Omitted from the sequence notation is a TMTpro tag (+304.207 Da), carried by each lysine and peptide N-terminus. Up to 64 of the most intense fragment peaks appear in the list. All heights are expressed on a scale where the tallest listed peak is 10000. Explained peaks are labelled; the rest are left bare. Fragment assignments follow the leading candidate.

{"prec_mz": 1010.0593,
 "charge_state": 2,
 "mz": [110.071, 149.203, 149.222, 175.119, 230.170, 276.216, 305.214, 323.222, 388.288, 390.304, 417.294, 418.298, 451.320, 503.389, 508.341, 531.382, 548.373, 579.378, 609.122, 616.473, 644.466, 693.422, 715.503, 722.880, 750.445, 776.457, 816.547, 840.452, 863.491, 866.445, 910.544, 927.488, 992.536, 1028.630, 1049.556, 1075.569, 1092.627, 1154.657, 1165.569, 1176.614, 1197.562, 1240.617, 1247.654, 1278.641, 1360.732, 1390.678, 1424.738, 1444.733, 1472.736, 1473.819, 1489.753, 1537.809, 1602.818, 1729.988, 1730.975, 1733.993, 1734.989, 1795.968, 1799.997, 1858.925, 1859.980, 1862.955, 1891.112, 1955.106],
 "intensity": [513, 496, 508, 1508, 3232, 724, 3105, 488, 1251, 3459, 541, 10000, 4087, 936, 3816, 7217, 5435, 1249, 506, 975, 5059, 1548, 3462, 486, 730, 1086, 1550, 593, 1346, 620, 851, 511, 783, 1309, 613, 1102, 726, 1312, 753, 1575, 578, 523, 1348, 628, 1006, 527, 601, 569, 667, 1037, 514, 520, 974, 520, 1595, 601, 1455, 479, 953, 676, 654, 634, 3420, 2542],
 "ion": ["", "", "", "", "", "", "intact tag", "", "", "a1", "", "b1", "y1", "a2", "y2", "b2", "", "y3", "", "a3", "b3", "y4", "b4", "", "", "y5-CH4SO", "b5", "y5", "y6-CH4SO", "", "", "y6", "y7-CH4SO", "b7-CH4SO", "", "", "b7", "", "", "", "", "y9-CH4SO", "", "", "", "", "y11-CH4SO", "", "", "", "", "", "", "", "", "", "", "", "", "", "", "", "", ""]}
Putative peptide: LLLATM(ox)ESM(ox)NAGK
Probability: 99%
Molecular formula: C74[13C]14H153N17[15N]4O27S2 | Monoisotopic mass: 2018.1037 Da | Mass error: +0.2 ppm | Backbone bonds with an ion: 11 of 12 | Protein: Aldehyde dehydrogenase, cytosolic 1 (Aldh1a7, O35945) | Protein positions: 101-113 | Taxon: Mus musculus | Order not fixed by the main ion series: M6-E7

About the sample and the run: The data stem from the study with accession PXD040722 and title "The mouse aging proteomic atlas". Sample source (organism): Mus musculus. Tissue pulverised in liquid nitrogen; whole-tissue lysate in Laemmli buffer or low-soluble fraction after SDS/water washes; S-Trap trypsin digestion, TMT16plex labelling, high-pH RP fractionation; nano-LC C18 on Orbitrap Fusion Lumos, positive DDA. Experimental condition: strain: C57BL/6J; genotype: wild type; mixed in run: ages 6, 15, 24 and 30 months. Proteins were proteolysed with trypsin. Mass spectrometer used: Orbitrap Fusion Lumos.